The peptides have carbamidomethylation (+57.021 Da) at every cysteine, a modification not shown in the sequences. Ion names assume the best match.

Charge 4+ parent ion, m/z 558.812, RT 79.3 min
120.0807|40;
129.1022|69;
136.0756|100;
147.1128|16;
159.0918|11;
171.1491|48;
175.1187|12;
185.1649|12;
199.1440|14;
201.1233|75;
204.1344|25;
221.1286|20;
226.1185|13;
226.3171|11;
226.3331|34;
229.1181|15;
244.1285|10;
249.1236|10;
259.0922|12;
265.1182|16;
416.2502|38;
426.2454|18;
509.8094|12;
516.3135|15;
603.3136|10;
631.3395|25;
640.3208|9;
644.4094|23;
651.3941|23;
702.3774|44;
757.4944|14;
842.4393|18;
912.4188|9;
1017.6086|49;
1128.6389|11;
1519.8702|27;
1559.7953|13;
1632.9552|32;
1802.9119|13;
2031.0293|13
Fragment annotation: 201.1233 is a2, 1632.9552 is y15, 1519.8702 is y14, 651.3941 is y6, 426.2454 is y4, 229.1181 is b2, 175.1187 is y1
Best match: DIEEIIDELRAGKVPKPGPR - 0.90
Formula: C98H166N28O31 | Monoisotopic mass: 2231.2274 Da | Explained intensity: 21% | Backbone bonds with an ion: 6 of 19 | Protein's organism: Rattus norvegicus | Precursor neutral mass: 2231.219 Da | Order not shown by the fragments: D1-I2, E3-I5, D7-V14, P15-K16, P17-P19
Further peaks fit a co-eluting peptide: TPIGSFLGSLASQPATK, charge 3, m/z 558.97; its peaks: 147.1128 is y1, 416.2502 is y4, 603.3136 is b6, 631.3395 is y6, 702.3774 is y7

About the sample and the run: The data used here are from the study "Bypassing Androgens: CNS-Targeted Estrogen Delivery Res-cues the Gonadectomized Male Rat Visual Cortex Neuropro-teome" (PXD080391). Source species: Rattus norvegicus. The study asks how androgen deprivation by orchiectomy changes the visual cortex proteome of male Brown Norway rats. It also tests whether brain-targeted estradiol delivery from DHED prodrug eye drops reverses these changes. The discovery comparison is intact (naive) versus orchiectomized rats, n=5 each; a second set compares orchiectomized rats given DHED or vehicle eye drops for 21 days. Sample details: strain: Brown Norway; material: visual cortex. Cleavage enzyme: trypsin. For these measurements the instrument was Orbitrap Exploris 480.